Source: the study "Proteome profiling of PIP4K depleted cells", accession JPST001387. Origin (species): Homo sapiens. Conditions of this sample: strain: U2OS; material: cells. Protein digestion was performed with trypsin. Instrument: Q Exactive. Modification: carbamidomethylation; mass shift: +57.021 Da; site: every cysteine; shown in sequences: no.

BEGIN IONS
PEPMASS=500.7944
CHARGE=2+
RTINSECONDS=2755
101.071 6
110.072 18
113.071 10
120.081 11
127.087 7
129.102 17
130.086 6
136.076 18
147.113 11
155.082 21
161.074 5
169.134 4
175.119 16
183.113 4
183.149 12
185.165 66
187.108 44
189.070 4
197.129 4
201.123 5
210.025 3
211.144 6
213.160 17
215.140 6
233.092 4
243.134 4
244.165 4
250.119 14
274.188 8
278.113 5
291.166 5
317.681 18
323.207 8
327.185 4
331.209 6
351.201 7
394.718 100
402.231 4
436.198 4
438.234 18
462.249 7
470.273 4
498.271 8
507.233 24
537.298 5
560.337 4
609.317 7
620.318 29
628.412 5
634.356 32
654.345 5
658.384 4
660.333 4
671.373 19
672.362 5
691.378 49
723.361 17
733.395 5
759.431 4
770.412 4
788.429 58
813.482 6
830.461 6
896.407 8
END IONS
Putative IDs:
- LVPGPVFGSK: 0.99
Precursor error: -1.1 ppm | Bond coverage: 7 of 9 | Observed mass: 999.574 Da | Residues the ladder does not order: L1-V2, G8-S9
Peak identities: 147.113 is y_1 +K, 291.166 is y_3 +GS, 438.234 is y_4 +F, 537.298 is y_5 +V, 634.356 is y_6 +P, 317.681 is y_6++, 691.378 is y_7 +G, 788.429 is y_8 +P, 394.718 is y_8++, 213.160 is b_2 +LV, 129.102 is y_1-H2O, 130.086 is y_1-NH3, 770.412 is y_8-H2O, 185.165 is a_2, 127.087 is internal-PG-CO, 155.082 is internal-PG, 169.134 is internal-VP-CO, 197.129 is internal-VP, 351.201 is internal-VPGP, 498.271 is internal-PGPVF, 120.081 is immonium F